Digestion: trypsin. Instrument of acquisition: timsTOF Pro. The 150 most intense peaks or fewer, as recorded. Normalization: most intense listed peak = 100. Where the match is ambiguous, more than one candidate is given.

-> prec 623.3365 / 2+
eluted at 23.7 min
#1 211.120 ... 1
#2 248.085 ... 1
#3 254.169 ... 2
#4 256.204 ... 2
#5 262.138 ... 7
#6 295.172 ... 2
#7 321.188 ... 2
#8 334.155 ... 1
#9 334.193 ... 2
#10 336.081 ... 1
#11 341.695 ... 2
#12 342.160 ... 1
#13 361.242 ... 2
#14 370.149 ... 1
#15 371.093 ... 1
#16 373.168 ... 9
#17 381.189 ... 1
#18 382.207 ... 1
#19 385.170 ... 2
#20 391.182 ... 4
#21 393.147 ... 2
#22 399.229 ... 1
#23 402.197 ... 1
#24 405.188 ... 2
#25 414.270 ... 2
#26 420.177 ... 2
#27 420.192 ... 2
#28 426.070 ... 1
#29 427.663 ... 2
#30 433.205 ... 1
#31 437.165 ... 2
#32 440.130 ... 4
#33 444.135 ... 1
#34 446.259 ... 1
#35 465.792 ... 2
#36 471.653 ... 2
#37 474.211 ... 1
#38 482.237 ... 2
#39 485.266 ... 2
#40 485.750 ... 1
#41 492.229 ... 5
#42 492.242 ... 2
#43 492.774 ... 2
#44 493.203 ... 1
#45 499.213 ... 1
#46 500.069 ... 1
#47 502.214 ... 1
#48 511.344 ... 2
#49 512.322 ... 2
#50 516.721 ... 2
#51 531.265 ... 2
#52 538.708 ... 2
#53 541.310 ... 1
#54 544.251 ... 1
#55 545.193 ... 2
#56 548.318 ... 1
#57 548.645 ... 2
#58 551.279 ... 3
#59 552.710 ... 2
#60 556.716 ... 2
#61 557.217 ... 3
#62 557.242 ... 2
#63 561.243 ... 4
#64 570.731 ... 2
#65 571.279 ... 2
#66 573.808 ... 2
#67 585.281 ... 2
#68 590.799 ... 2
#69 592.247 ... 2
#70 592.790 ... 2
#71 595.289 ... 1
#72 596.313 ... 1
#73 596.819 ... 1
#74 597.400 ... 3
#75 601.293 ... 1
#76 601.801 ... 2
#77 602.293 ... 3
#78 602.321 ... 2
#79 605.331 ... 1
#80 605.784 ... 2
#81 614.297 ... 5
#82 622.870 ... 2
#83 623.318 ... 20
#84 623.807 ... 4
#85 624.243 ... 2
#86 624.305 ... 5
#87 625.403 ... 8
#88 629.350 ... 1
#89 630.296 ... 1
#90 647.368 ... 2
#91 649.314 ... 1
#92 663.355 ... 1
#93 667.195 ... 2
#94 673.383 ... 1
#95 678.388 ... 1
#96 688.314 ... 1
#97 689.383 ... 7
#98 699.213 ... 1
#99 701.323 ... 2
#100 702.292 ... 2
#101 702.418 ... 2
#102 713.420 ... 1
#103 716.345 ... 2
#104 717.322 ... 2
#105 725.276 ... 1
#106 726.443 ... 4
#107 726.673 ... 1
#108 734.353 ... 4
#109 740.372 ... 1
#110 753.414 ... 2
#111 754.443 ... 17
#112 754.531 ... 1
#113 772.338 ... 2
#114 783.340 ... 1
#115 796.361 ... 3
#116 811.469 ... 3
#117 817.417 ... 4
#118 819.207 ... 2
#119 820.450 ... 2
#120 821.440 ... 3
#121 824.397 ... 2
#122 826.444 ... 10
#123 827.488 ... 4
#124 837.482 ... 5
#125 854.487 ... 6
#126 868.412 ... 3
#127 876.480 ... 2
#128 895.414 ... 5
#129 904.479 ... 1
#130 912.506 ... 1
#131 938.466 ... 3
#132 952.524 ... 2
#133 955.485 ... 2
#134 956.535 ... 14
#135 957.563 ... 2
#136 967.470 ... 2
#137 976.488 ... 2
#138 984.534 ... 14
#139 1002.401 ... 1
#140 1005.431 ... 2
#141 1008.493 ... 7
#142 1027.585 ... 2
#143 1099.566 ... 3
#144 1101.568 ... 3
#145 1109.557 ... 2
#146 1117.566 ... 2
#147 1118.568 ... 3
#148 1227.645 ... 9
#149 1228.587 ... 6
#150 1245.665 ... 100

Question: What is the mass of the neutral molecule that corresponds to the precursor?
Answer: The expression (m/z − 1.00728) × 2 evaluates to 1244.658 Da.

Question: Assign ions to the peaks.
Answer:
y2 262.138
y3 391.182
y4 492.229
y6 734.353
y8 976.488
b3 399.229
b4 512.322
b5 625.403
b6 754.443
b8 984.534
b8^2 492.774
b9 1099.566
y3-18 373.168
y4-18 474.211
y6-18 716.345
y6-17 717.322
b3-17 382.207
b7-18 837.482
a8 956.535
p 1245.665

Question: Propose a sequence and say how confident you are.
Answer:
* LREILETEDK - 99%

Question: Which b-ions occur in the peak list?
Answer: b3, b4, b5, b6, b8 and b9.

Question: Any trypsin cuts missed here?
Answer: 1, after R2.